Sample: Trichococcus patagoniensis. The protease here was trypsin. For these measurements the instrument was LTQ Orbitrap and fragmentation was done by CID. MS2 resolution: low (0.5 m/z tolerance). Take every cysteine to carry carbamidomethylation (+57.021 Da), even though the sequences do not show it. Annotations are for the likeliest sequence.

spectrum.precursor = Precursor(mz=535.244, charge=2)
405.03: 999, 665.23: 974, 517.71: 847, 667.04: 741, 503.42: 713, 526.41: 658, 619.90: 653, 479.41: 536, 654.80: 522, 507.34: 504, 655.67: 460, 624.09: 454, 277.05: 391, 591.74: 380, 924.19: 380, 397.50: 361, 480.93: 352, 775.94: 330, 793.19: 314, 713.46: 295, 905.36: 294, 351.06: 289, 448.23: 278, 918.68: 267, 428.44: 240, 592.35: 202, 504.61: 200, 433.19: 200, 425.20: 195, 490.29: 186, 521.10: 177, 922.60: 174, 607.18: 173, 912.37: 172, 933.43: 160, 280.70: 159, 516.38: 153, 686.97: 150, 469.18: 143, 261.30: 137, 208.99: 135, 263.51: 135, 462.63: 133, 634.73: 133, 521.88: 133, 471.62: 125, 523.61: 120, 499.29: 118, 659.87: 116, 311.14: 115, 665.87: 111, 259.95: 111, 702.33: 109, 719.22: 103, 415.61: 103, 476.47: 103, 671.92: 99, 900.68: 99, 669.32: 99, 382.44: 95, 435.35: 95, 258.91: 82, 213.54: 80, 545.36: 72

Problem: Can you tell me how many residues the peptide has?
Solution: Residues: 8.

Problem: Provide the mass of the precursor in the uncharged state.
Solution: It is 1068.473 Da, since (m/z − 1.00728) × 2 gives that value.

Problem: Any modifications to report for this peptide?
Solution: Yes, this peptide has oxidation on M1.

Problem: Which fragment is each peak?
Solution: 351.06 y3 +GFK, 479.41 y4 +Q, 665.23 y5 +W, 793.19 y6 +Q, 397.50 y6 2+, 277.05 b2 +M[Oxidation]E, 405.03 b3 +Q, 719.22 b5 +WQ, 258.91 b2-H2O, 905.36 b7-H2O or y7-NH3, 526.41 parent-H2O 2+

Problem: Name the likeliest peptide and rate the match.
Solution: M[Oxidation]EQWQGFK (99%)

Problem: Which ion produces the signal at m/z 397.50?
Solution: m/z 397.50: y6 2+, the last 6 residues (QWQGFK), charge 2+.

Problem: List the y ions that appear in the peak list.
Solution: y3, y4, y5 and y6.